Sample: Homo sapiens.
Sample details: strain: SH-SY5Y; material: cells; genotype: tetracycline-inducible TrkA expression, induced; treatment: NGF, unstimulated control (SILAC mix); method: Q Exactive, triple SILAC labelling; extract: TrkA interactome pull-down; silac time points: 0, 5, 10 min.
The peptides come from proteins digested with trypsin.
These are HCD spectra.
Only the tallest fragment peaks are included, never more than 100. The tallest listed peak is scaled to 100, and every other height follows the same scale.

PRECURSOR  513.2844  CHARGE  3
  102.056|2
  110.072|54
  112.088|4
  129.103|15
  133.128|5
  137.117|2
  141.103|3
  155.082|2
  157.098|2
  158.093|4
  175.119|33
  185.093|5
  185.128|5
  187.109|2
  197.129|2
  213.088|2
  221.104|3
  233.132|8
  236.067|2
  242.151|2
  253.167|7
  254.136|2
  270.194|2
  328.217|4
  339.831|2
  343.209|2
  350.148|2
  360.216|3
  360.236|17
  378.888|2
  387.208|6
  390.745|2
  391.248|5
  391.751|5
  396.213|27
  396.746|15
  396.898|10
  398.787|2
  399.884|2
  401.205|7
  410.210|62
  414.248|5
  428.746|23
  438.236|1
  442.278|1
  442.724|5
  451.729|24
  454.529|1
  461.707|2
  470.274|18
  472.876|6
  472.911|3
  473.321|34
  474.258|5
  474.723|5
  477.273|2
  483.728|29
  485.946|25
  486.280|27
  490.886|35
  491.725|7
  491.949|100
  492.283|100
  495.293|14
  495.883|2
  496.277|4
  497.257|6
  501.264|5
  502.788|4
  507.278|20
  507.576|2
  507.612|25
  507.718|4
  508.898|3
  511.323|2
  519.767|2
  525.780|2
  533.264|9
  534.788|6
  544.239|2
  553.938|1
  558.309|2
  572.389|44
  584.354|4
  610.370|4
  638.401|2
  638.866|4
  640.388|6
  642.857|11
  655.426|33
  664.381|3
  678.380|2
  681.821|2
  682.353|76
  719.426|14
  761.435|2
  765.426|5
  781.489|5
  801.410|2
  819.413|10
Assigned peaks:
ion	m/z
p-CH4SO 3+ iso1	492.283
p-CH4SO 3+	491.949
b6	682.353
b7 2+	410.210
H immonium	110.072
y5	572.389
y4	473.321
y6-CH4SO	655.426
y1	175.119
b8 2+	483.728
p-H2O 3+ iso1	507.612
y7 2+	428.746
p-H2O 3+	507.278
b4	470.274
y3	360.236
y7-CH4SO 2+	396.746
y6	719.426
b7	819.413
b9 2+	533.264
b2-NH3	253.167
b7-H2O 2+	401.205
internal HM[+15.9949]VL	497.257
y9 2+	534.788
internal PD-CO	185.093
b8-H2O 2+	474.723
y6-CH4SO 2+	328.217
y9-CH4SO 2+	502.788
R-NH3 immonium	112.088
y1-NH3	158.093
y6 2+	360.216
b2	270.194
y9-H2O 2+	525.780
internal PDH	350.148
internal PD	213.088
E immonium	102.056
y3-NH3	343.209
b7-H2O	801.410
a4	442.278
Sequences that fit:
1) LRAEPDHM[+15.9949]VLGKR (99%)
Modifications: oxidation on M8 | Chemical formula: C65H112N22O19S | Explained intensity: 69% | Bonds covered: 8 of 12 | Protein: Isoleucine--tRNA ligase, cytoplasmic (IARS1, P41252) | Taxon: Homo sapiens | Neutral mass: 1536.831 Da | Stretches of unproven order: L1-R2, A3-E4, P5-D6, G11-K12